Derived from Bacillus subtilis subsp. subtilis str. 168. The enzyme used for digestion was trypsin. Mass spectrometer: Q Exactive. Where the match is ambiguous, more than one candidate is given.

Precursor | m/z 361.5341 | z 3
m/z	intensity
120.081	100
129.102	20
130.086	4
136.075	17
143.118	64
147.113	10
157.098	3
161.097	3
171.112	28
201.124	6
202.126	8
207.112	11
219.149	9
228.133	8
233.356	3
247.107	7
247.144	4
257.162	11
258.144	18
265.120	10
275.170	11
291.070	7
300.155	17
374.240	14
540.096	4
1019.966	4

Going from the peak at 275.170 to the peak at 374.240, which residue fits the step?
The gap is 99.070, which matches valine (V), residue mass 99.068.

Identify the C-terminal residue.
K, that is, lysine.

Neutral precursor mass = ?
By the relation M = (m/z − 1.00728) × 3, M is 1081.580 Da.

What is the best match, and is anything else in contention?
GIEYVFVQK
Confidence: 0.99
Could also be: none

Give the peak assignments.
y1	147.113
y2	275.170
y3	374.240
b2	171.112
b3	300.155
y1-H2O	129.102
y1-NH3	130.086
y2-H2O	257.162
y2-NH3	258.144
a2	143.118
int(VF-CO)	219.149
int(VQ)	228.133
int(VF)	247.144
immonium F	120.081
immonium Y	136.075

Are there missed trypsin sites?
None were missed.

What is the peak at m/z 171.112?
m/z 171.112 is identified as b2, representing the first 2 residues (GI), charge 1+.